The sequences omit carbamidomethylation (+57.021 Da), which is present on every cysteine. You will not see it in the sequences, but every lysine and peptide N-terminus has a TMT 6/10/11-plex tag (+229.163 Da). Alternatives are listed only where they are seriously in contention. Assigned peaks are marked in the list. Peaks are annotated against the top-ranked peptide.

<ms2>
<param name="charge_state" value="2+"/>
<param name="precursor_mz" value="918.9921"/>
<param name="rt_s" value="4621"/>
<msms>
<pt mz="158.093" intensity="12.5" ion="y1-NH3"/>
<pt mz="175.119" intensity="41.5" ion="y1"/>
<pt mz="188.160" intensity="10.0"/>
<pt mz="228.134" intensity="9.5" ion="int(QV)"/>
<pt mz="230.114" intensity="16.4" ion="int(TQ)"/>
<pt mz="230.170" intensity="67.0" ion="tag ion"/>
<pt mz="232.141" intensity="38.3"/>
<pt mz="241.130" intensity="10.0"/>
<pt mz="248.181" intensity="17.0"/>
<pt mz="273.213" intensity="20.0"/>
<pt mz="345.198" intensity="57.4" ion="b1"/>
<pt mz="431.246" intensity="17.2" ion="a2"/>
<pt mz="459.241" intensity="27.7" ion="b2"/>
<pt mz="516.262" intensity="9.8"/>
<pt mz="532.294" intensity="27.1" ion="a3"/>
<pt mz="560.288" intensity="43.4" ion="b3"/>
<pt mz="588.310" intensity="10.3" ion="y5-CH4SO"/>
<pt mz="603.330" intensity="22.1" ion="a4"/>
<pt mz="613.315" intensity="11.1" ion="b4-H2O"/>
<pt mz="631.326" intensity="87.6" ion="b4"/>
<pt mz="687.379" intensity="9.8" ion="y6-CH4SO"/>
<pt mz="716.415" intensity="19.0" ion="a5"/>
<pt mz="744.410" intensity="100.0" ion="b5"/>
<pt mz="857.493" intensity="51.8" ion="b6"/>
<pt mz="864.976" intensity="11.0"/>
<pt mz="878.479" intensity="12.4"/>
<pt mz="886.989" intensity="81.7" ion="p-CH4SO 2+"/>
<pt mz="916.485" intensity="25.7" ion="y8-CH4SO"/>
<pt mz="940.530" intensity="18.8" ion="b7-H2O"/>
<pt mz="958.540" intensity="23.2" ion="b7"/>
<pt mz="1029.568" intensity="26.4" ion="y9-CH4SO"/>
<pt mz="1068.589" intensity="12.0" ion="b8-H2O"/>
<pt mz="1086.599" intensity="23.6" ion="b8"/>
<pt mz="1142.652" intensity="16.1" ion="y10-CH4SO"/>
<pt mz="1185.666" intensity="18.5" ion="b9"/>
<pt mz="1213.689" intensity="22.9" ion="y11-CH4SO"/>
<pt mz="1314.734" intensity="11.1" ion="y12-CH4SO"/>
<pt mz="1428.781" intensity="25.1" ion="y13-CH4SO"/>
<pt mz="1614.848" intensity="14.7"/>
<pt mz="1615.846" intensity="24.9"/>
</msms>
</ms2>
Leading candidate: DNTALLTQVQTTM[Oxidation]R, probability 99%
Modifications: oxidation on M13
Precursor mass error: +4.5 ppm
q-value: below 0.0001
Protein: Dynactin subunit 2 (Dctn2, Q99KJ8)
Observed mass: 1835.970 Da
Stretches of unproven order: Q10-M13

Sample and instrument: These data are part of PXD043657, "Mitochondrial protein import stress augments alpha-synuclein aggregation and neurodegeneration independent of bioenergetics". The sample was prepared from Mus musculus. Sample details: material: spinal cord, Triton X-100 insoluble fraction; extract: 0.5% Triton X-100 insoluble fraction. The digesting enzyme was trypsin. Instrument of acquisition: Orbitrap Fusion Lumos.